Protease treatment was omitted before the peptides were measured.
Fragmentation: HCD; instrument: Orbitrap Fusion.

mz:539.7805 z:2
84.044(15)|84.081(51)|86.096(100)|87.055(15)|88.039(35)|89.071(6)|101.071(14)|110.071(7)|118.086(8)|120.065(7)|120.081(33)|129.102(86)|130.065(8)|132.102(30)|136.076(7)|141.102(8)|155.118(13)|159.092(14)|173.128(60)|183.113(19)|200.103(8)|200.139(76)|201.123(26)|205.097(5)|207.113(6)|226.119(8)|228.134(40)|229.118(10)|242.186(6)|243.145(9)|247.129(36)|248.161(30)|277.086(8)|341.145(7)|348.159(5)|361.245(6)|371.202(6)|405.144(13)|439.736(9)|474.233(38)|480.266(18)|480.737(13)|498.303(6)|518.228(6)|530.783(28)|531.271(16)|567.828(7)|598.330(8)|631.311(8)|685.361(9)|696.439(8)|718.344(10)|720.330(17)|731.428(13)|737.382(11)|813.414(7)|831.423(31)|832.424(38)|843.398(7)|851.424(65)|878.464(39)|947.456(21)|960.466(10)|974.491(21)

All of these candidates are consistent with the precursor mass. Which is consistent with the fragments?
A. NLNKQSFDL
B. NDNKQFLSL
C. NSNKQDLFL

Answer: A
The b and y ions that match come to 10 for A, 3 for B and 3 for C.

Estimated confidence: highly likely
Annotated peaks: {"132.102": "y1", "247.129": "y2", "737.382": "y6", "851.424": "y7", "228.134": "b2", "598.330": "b5", "685.361": "b6", "832.424": "b7", "947.456": "b8", "474.233": "b8^2", "229.118": "y2-H2O", "87.055": "a1", "200.139": "a2", "531.271": "parent-NH3^2", "243.145": "internal-NK", "371.202": "internal-NKQ", "84.044": "imm. Q-NH3", "84.081": "imm. K-NH3", "86.096": "imm. L/I", "88.039": "imm. D", "101.071": "imm. Q", "120.081": "imm. F"}